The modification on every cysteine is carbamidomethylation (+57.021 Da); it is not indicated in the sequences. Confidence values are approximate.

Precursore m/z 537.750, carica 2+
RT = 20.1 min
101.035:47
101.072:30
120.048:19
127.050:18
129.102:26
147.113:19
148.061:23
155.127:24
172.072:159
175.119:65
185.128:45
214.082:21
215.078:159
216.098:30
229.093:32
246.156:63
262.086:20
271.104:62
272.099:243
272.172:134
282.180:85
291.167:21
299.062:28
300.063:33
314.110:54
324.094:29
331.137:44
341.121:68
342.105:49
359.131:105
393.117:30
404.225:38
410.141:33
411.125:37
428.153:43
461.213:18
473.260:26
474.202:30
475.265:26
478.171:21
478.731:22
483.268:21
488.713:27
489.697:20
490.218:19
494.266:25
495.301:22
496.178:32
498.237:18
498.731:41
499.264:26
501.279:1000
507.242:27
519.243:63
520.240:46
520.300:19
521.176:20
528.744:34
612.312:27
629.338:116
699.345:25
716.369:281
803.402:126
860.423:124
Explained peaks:
  175.119 y1
  246.156 y2
  404.225 y4
  501.279 y5
  629.338 y6
  716.369 y7
  803.402 y8
  860.423 y9
  101.035 b1
  215.078 b2
  272.099 b3
  359.131 b4
  483.268 y5-18
  612.312 y6-17
  699.345 y7-17
  478.731 y10-18(2+)
  341.121 b4-18
  342.105 b4-17
  428.153 b5-18
  331.137 a4
  528.744 parent-18(2+)
  172.072 int. NG
  216.098 int. SQ
  101.072 immonium Q
Proposed peptide: [Carbamyl]-GNGSSQPGTAR
Reliability: almost certain, 99%
PTMs: carbamylation on the N-terminus
Explained intensity: 69%
Cleavages seen: 9 of 10
From protein: Ras-related protein Rab-21 (RAB21, Q9UL25)
Position in protein: 192-202
Protein's organism: Homo sapiens
Measured neutral mass: 1073.485 Da
Order taken from the database: G8-T9

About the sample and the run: The sample was taken from Homo sapiens. Digestion enzyme: trypsin. Note that fragmentation was by HCD.